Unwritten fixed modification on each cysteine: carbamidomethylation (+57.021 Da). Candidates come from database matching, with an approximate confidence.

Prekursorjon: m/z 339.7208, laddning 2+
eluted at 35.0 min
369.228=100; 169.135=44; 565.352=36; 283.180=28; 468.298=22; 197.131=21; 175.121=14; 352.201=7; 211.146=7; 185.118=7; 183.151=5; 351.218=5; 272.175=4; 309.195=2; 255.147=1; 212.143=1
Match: IPVPPR (very high)
Mods: none
Theoretical neutral mass: 677.4224 Da
Bond coverage: 5 of 5
Measured neutral mass: 677.427 Da
Labelled peaks: 169.135: int. PV-CO, 175.121: y(1), 183.151: a(2), 197.131: int. PV, 211.146: b(2), 255.147: y(2)-NH3, 272.175: y(2), 283.180: y(5)^2+, 351.218: y(3)-H2O, 352.201: y(3)-NH3, 369.228: y(3), 468.298: y(4), 565.352: y(5)

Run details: organism=Homo sapiens. Proteolysis: trypsin. MS/MS fragmentation: HCD.